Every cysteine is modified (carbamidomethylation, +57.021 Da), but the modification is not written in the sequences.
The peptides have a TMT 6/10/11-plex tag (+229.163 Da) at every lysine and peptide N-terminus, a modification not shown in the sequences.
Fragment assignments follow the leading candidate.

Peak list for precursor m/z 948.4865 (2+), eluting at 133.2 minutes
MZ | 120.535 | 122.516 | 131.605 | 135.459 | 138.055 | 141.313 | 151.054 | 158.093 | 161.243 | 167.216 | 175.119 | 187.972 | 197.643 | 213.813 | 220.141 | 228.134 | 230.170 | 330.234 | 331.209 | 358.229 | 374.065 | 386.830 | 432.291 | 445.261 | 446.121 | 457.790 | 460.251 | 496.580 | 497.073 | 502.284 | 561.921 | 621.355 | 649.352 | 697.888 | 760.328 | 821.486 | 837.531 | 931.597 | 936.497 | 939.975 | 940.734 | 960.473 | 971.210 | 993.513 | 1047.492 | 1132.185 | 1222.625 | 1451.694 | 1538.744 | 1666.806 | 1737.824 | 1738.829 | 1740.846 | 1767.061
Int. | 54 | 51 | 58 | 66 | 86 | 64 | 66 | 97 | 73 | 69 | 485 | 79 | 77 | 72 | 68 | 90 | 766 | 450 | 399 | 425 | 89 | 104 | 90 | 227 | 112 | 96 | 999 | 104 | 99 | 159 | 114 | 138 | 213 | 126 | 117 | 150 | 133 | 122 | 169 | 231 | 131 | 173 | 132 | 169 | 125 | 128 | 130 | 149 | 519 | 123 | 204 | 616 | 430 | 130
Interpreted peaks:
y1-NH3 158.09
y1 175.12
internal QV 228.13
cleaved tag 230.17
a1 330.23
y3 331.21
b1 358.23
b2 445.26
y4 460.25
b3 502.28
a4 621.36
b4 649.35
b7 936.50
prec-NH3²⁺ 939.98
y9 960.47
b8 993.51
b10 1222.63
y15 1538.74
Candidate: QSGFSLSGTQVDEGVR
Certainty: firm
Mods: only the fixed ones
Elemental formula: C77[13C]4H131N22[15N]O29
Monoisotopic mass: 1894.9588 Da
Protein: Dihydropyrimidinase-related protein 3 (DPYSL3, Q14195)
Position in protein: 535-550
Protein's organism: Homo sapiens
Specificity: one end was not made by the enzyme
Order not shown by the fragments: S5-S7, T9-Q10, V11-D12, G14-V15

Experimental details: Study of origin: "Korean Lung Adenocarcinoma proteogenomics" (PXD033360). Taxon: Homo sapiens. Conditions of this sample: material: lung tissue; clinical group: never-smoker lung adenocarcinoma without EGFR or ALK alteration; extract: tryptic peptides, high-pH reversed-phase fraction, global proteome; fraction: 8. Proteolysis was carried out with trypsin. Mass spectrometer: Q Exactive. Fragmentation method: HCD.